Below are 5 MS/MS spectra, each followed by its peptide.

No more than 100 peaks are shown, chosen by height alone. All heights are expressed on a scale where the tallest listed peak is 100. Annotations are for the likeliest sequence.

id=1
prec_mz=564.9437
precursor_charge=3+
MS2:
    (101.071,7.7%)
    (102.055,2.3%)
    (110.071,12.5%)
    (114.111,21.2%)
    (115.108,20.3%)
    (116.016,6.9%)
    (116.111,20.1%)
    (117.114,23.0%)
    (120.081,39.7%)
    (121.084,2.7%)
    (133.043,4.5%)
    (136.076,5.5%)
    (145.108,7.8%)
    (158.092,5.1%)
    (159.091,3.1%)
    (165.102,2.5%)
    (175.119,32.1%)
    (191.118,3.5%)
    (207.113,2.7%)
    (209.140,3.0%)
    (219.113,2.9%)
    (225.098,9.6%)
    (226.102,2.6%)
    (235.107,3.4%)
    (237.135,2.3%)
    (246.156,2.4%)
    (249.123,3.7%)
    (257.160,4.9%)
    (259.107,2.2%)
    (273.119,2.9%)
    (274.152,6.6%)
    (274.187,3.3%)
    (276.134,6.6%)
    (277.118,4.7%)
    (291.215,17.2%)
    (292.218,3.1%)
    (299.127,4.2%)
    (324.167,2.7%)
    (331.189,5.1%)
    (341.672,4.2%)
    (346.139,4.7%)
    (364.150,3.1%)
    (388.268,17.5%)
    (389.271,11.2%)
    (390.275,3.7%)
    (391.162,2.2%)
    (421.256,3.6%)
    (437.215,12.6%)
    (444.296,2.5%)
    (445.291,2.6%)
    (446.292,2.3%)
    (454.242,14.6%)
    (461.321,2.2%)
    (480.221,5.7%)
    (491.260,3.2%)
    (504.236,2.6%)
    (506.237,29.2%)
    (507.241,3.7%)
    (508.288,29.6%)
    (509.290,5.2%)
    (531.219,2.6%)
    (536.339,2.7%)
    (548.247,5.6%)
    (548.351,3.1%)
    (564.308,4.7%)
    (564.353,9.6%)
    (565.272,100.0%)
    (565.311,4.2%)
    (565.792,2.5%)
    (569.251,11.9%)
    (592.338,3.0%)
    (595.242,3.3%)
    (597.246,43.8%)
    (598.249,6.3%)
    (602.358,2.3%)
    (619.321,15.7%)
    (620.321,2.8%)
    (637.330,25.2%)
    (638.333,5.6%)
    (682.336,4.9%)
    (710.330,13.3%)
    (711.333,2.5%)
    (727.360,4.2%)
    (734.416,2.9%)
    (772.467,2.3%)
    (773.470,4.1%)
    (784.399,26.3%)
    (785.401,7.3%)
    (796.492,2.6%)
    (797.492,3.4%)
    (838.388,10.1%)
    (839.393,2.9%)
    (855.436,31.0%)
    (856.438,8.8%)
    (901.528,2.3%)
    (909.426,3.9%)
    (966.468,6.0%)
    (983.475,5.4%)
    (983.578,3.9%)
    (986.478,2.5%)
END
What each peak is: y1+ = 175.119, y2+ = 274.187, y3+ = 421.256, y4+ = 508.288, y5+ = 637.330, y6+ = 784.399, y7+ = 855.436, b1+ = 274.152, b2+ = 437.215, b3+ = 597.246, b4+ = 710.330, b5+ = 838.388, b6+ = 909.426, y1-NH3+ = 158.092, y2-NH3+ = 257.160, y4-NH3+ = 491.260, y5-H2O+ = 619.321, y8-NH3+ = 966.468, a1+ = 246.156, a3+ = 569.251, a4+ = 682.336, int AF-CO = 191.118, int SF-CO = 207.113, int AF = 219.113, int SF = 235.107, int FE-CO = 249.123, int FE-H2O = 259.107, int FE = 277.118, int FES-H2O = 346.139, int FES = 364.150, Q immonium = 101.071, E immonium = 102.055, F immonium = 120.081, C(cam) immonium = 133.043, Y immonium = 136.076, cleaved tag = 145.108, reporter ion = 114.111, reporter ion = 115.108, reporter ion = 116.111, reporter ion = 117.114, F immonium 13C = 121.084, y4+ 13C = 509.290, b3+ 13C = 598.249, y5-H2O+ 13C = 620.321, y5+ 13C = 638.333, b4+ 13C = 711.333, y6+ 13C = 785.401, b5+ 13C = 839.393, y7+ 13C = 856.438
Candidates:
* [iTRAQ4plex]-EYC[Carbamidomethyl]IQAFESFVR (prob. 99%)
Modified residues: an iTRAQ 4-plex tag on the N-terminus and carbamidomethylation on C3 | Measured neutral mass: 1691.809 Da

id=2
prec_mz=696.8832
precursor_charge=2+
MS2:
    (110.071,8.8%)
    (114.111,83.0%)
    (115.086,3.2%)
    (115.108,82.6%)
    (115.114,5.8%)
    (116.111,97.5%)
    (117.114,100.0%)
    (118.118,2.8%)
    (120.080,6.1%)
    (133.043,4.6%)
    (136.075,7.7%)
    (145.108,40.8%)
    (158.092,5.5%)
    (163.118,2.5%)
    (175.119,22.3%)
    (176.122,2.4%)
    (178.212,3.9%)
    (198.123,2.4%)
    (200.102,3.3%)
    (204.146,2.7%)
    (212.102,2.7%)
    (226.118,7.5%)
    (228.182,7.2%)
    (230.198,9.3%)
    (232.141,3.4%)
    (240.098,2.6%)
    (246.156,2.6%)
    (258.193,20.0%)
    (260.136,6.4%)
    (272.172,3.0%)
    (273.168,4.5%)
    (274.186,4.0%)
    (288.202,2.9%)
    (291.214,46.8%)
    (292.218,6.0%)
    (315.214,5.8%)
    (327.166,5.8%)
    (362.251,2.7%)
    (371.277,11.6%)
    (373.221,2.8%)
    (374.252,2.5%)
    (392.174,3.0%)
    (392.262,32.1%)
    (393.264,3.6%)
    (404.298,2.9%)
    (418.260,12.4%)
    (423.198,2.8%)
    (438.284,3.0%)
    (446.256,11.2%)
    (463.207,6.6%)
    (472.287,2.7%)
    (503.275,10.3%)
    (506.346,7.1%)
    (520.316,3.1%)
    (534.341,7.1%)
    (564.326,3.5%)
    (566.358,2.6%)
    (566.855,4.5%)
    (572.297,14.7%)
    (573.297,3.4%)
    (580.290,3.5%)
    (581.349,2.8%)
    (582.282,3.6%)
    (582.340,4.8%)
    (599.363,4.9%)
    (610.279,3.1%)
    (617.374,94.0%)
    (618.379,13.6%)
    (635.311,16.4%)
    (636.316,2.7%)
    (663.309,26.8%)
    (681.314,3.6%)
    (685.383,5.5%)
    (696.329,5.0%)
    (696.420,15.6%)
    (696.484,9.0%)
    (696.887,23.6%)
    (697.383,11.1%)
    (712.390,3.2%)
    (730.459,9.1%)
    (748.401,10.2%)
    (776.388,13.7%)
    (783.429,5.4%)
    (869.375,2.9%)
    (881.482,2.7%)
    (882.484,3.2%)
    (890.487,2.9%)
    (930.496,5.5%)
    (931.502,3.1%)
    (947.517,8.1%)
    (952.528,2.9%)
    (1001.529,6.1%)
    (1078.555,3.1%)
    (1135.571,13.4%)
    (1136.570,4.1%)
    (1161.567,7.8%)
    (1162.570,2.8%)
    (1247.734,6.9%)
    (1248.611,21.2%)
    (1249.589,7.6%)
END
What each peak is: y1+ = 291.214, y2+ = 392.262, y3+ = 520.316, y4+ = 617.374, y5+ = 730.459, y6+ = 890.487, y7+ = 947.517, y8+ = 1078.555, y9+ = 1135.571, b1+ = 258.193, b2+ = 315.214, b3+ = 446.256, b4+ = 503.275, b5+ = 663.309, b6+ = 776.388, y1-NH3+ = 274.186, y2-H2O+ = 374.252, y4-H2O+ = 599.363, y7-NH3+ = 930.496, a1+ = 230.198, a3+ = 418.260, a5+ = 635.311, a6+ = 748.401, int PQ-CO = 198.123, int PQ = 226.118, int PQT = 327.166, C(cam) immonium = 133.043, cleaved tag = 145.108, reporter ion = 114.111, reporter ion = 115.108, reporter ion = 115.114, reporter ion = 116.111, reporter ion = 117.114, reporter ion 13C = 118.118, y1+ 13C = 292.218, y2+ 13C = 393.264, y4+ 13C = 618.379, a5+ 13C = 636.316, y7-NH3+ 13C = 931.502, y9+ 13C = 1136.570
Candidates:
* [iTRAQ4plex]-IGMGC[Carbamidomethyl]LPQTK[iTRAQ4plex] (prob. 99%)
Modified residues: an iTRAQ 4-plex tag on the N-terminus, carbamidomethylation on C5 and an iTRAQ 4-plex tag on K10 | Measured neutral mass: 1391.752 Da

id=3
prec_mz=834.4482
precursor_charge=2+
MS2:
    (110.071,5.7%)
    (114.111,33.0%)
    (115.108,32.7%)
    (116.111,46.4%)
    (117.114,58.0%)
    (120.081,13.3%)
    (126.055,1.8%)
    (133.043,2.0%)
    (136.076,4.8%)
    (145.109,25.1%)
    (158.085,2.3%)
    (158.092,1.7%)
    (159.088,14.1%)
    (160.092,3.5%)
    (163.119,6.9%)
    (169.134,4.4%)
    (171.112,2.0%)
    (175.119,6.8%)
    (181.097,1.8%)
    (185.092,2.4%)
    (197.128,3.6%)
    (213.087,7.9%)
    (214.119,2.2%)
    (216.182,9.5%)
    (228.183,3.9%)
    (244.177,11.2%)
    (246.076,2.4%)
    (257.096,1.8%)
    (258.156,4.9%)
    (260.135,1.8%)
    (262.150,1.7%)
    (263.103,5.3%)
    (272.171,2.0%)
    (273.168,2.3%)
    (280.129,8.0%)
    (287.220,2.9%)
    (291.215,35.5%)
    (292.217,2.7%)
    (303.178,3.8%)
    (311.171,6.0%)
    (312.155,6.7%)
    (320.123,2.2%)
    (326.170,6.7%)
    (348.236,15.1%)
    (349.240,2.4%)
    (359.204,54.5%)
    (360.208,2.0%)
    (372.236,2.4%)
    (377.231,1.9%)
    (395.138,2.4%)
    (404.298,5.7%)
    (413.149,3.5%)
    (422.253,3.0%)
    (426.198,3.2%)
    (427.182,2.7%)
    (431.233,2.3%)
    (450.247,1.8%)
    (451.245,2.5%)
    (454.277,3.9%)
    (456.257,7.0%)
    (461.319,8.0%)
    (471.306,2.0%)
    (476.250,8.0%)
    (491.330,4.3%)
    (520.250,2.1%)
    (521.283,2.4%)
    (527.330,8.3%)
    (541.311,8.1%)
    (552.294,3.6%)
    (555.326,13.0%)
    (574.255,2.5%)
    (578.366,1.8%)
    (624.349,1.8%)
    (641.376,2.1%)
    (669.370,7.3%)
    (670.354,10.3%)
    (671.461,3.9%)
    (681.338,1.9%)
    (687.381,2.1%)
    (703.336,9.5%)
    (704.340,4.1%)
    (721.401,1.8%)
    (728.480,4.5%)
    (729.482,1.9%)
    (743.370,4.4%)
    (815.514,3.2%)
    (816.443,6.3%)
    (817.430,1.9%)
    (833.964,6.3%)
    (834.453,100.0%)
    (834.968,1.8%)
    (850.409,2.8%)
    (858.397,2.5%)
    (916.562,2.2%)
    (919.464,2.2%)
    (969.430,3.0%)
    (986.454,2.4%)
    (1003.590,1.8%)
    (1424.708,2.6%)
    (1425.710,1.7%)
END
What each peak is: y1+ = 291.215, y2+ = 454.277, y3+ = 541.311, y5+ = 743.370, y6+ = 858.397, y7+ = 986.454, y11+ = 1424.708, b1+ = 244.177, b3+ = 456.257, y7-NH3+ = 969.430, a1+ = 216.182, Y immonium = 136.076, cleaved tag = 145.109, reporter ion = 114.111, reporter ion = 115.108, reporter ion = 116.111, reporter ion = 117.114, y1+ 13C = 292.217, y11+ 13C = 1425.710
Candidates:
* [iTRAQ4plex]-VPDLIQDSDSYK[iTRAQ4plex] (prob. 90%)
Modified residues: an iTRAQ 4-plex tag on the N-terminus and an iTRAQ 4-plex tag on K12 | Measured neutral mass: 1666.882 Da

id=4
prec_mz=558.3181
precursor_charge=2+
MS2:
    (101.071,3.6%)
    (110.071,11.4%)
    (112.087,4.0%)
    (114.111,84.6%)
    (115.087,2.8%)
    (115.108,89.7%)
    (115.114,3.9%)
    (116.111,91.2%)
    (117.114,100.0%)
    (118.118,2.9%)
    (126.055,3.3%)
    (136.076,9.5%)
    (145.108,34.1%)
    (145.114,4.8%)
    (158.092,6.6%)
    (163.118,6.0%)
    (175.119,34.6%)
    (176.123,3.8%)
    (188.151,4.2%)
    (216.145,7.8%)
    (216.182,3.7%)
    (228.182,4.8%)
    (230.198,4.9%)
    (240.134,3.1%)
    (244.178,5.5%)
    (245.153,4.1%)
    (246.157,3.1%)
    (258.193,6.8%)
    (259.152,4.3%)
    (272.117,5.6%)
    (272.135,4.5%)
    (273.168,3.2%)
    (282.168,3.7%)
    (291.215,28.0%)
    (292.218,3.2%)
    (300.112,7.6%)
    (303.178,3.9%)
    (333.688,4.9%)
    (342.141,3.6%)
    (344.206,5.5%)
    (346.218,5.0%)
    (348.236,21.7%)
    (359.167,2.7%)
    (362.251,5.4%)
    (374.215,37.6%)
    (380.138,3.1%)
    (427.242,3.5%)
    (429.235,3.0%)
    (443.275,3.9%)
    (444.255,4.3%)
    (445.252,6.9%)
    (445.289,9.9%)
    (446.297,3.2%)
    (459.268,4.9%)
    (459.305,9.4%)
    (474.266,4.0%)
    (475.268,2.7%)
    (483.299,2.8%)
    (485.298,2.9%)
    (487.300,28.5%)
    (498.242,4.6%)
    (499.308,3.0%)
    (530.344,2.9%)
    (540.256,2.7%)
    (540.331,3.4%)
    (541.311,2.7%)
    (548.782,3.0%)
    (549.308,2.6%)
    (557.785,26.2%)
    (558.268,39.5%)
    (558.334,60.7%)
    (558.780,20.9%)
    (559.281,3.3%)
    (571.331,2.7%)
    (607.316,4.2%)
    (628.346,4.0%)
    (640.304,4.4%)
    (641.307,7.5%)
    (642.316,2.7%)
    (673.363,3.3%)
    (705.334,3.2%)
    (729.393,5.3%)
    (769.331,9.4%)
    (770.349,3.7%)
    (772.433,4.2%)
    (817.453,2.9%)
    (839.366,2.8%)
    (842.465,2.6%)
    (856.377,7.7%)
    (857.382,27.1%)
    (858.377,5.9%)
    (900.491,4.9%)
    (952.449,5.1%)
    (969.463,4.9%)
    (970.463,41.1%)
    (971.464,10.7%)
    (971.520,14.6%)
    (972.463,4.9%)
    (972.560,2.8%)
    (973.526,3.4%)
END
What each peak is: y1+ = 175.119, y5+ = 673.363, y6+ = 772.433, y7+ = 900.491, b1+ = 216.145, b2+ = 344.206, b3+ = 443.275, b4+ = 571.331, y1-NH3+ = 158.092, a1+ = 188.151, parent-H2O++ = 549.308, Q immonium = 101.071, R-NH3 immonium = 112.087, cleaved tag = 145.108, reporter ion = 114.111, reporter ion = 115.108, reporter ion = 115.114, reporter ion = 116.111, reporter ion = 117.114, reporter ion 13C = 118.118, y1+ 13C = 176.123
Candidates:
* [iTRAQ4plex]-AQVQQLER (prob. 90%)
Modified residues: an iTRAQ 4-plex tag on the N-terminus | Measured neutral mass: 1114.622 Da

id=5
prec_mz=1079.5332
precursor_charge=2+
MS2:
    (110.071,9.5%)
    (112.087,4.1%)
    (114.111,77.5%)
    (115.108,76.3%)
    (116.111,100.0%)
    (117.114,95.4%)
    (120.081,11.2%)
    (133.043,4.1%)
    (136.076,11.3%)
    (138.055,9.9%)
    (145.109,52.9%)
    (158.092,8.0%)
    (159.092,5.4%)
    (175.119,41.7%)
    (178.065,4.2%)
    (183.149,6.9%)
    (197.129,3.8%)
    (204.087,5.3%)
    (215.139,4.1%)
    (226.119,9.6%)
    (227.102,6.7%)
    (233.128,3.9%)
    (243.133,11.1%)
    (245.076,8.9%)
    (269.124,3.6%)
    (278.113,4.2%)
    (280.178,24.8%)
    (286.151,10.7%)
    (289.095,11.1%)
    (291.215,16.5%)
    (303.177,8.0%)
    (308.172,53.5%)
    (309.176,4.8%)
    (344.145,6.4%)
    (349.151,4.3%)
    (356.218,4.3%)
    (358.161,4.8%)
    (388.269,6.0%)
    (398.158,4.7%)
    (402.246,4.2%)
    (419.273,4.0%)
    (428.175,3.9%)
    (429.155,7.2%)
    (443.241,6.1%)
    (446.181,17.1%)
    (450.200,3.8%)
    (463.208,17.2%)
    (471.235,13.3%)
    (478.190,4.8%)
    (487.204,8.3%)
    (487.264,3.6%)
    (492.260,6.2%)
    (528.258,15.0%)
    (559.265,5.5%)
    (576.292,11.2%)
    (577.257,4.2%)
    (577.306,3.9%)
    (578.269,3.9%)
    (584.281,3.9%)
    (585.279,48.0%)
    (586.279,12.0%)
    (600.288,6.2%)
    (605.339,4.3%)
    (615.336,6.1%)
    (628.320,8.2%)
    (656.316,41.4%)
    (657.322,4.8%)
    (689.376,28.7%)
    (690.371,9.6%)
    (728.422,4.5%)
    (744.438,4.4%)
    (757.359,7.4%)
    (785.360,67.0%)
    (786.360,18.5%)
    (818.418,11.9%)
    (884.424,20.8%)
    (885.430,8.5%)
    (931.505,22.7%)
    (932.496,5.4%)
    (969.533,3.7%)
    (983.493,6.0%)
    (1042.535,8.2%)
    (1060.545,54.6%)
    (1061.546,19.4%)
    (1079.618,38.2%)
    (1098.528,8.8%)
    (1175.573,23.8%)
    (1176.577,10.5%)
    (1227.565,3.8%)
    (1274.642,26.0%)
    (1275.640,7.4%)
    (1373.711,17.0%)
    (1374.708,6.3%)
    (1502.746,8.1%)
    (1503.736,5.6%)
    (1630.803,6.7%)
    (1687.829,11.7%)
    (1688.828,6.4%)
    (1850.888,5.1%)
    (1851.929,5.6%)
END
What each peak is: y1+ = 175.119, y2+ = 303.177, y3+ = 463.208, y4+ = 576.292, y5+ = 689.376, y6+ = 818.418, y7+ = 931.505, y8+ = 1060.545, y9+ = 1175.573, y10+ = 1274.642, y11+ = 1373.711, y12+ = 1502.746, y14+ = 1630.803, y15+ = 1687.829, y16+ = 1850.888, b1+ = 308.172, b2+ = 471.235, b3+ = 528.258, b4+ = 585.279, b5+ = 656.316, b6+ = 785.360, b7+ = 884.424, b8+ = 983.493, b9+ = 1098.528, b10+ = 1227.565, y1-NH3+ = 158.092, y2-NH3+ = 286.151, y3-NH3+ = 446.181, y4-NH3+ = 559.265, y8-H2O+ = 1042.535, a1+ = 280.178, a2+ = 443.241, a5+ = 628.320, a6+ = 757.359, int EI-CO = 215.139, int EI = 243.133, int DE = 245.076, int YGG = 278.113, int C[Carbamidomethyl]Q = 289.095, int VDE = 344.145, int YGGA = 349.151, int IEL = 356.218, int DEI = 358.161, int DEIE = 487.204, R-NH3 immonium = 112.087, C(cam) immonium = 133.043, Y immonium = 136.076, cleaved tag = 145.109, reporter ion = 114.111, reporter ion = 115.108, reporter ion = 116.111, reporter ion = 117.114, b1+ 13C = 309.176, b4+ 13C = 586.279, b5+ 13C = 657.322, b6+ 13C = 786.360, b7+ 13C = 885.430, y8+ 13C = 1061.546, y9+ 13C = 1176.577, y10+ 13C = 1275.640, y11+ 13C = 1374.708, y15+ 13C = 1688.828
Candidates:
* [iTRAQ4plex]-YYGGAEVVDEIELLC[Carbamidomethyl]QR (prob. 99%)
Modified residues: an iTRAQ 4-plex tag on the N-terminus and carbamidomethylation on C15 | Measured neutral mass: 2157.052 Da

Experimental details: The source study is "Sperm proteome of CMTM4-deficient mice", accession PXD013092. The sample was sourced from Mus musculus. Conditions of this sample: material: sperm; itraq mix: Cmtm4 knockout and wild type. Cleaved with trypsin. MS/MS acquired on Q Exactive.